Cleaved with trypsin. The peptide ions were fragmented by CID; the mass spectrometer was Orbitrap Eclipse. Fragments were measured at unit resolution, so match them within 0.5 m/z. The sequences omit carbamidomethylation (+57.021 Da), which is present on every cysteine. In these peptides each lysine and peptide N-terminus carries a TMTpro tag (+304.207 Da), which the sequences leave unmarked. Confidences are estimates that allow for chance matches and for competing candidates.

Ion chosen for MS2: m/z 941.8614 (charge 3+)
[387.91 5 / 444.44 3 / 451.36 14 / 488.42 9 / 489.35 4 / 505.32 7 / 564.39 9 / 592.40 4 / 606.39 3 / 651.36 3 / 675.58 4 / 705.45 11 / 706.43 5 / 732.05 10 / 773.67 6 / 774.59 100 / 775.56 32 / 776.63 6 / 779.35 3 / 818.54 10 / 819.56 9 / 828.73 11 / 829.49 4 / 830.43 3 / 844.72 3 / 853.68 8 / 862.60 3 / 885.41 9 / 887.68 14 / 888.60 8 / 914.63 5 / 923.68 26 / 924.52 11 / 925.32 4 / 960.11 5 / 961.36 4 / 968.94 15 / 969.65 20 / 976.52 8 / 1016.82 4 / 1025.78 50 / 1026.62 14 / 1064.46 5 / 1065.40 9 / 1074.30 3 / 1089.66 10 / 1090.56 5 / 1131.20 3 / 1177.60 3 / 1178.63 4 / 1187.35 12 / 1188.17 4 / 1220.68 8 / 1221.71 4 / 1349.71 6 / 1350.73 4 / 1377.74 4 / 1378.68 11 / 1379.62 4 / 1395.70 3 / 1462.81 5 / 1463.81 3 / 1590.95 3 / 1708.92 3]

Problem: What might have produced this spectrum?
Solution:
1. MGVLDGVLMELQDCALPLLK (0.99)

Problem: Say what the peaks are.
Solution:
- y4²⁺, 387.91
- y5²⁺, 444.44
- y1, 451.36
- y2, 564.39
- b3, 592.40
- b10²⁺, 675.58
- b4, 705.45
- b4+i, 706.43
- b11²⁺, 732.05
- y4, 774.59
- y4+i, 775.56
- b13²⁺, 853.68
- y5, 887.68
- y5+i, 888.60
- b15-H2O²⁺, 960.11
- b15²⁺, 968.94
- b7, 976.52
- b16²⁺, 1025.78
- b17²⁺, 1074.30
- b8, 1089.66
- b8+i, 1090.56
- b19²⁺, 1187.35
- b9, 1220.68
- b9+i, 1221.71
- b10, 1349.71
- b10+i, 1350.73
- b11, 1462.81
- b11+i, 1463.81
- b12, 1590.95

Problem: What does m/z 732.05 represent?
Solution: Ion b11²⁺ is the peak at m/z 732.05: the first 11 residues (MGVLDGVLMEL), charge 2+.

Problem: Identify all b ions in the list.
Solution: b3, b4, b7, b8, b9, b10, b11, b12, b13, b15, b16, b17 and b19.

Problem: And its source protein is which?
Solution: Malate dehydrogenase, cytoplasmic (MDH1, P40925), residues 47 to 66.